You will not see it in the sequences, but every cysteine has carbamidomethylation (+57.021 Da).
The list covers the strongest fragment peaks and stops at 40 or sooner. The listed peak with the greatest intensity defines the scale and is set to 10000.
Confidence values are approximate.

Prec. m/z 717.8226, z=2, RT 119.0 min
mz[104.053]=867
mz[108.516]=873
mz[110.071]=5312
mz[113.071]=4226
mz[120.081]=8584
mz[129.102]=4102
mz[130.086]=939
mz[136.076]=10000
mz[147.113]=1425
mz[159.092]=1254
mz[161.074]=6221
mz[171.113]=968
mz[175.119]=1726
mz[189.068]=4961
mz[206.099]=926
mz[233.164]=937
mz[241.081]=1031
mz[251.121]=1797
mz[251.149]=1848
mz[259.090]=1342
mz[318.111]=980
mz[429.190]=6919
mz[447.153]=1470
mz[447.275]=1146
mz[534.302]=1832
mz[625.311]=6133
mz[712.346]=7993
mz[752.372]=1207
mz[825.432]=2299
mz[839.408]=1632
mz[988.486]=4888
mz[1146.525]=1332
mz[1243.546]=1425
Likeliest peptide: GMEEYLSPVHLC
Confidence in the match: 0.99
Molecular formula: C62H95N15O20S2 | Error: -0.9 ppm | Matched intensity: 63% | Precursor neutral mass: 1433.631 Da | Peptide ends: one end was not made by the enzyme
Fragment matches: 104.05 -> imm M | 110.07 -> imm H | 136.08 -> imm Y | 161.07 -> a(2) | 189.07 -> b(2) | 241.08 -> EE-H2O internal | 251.15 -> HL internal | 259.09 -> EE internal | 318.11 -> b(3) | 429.19 -> y(3) | 447.15 -> b(4) | 625.31 -> y(5) | 712.35 -> y(6) | 825.43 -> y(7) | 988.49 -> y(8)

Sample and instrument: The proteins were cleaved with trypsin. Analysis was carried out on Q Exactive Plus.